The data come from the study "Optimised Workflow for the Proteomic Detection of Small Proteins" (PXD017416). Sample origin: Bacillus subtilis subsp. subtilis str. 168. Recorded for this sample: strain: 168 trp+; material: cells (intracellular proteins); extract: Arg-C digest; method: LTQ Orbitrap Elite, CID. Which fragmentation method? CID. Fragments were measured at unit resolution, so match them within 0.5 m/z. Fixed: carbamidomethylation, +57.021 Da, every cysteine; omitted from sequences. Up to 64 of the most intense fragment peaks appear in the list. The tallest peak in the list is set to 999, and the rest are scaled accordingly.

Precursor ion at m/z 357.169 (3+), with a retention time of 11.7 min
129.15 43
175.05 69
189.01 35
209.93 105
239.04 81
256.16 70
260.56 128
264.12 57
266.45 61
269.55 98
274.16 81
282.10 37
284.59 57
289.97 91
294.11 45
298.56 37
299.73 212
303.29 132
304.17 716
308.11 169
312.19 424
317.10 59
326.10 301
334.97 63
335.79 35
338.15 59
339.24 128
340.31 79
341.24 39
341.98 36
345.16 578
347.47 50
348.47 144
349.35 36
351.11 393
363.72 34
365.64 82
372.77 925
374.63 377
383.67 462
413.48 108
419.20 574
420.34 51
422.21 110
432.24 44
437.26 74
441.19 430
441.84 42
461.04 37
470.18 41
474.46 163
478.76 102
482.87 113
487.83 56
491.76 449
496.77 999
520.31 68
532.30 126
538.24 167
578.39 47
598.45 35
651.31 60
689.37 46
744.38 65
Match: STHPDLDER
Conf.: 0.99
Mods: none | Elemental formula: C43H68N14O18 | Monoisotopic mass: 1068.4836 Da | Matched intensity: 54% | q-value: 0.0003 | Source protein: Protease HtpX homolog (htpX, O31657) | Location: 283-291 | Precursor neutral mass: 1068.485 Da | Residues whose order the peaks leave open: P4-D5
Fragment matches: [(175.05, "y1"), (189.01, "b2"), (260.56, "b5-18^2"), (269.55, "b5^2"), (304.17, "y2"), (308.11, "b3-18"), (326.10, "b3 or b6^2"), (351.11, "p-18^3"), (372.77, "y6^2"), (374.63, "b7-18^2"), (383.67, "b7^2"), (419.20, "y3"), (420.34, "y3 M+1"), (441.19, "y7^2"), (482.87, "y8-18^2"), (491.76, "y8^2"), (532.30, "y4"), (538.24, "b5"), (651.31, "b6"), (744.38, "y6")]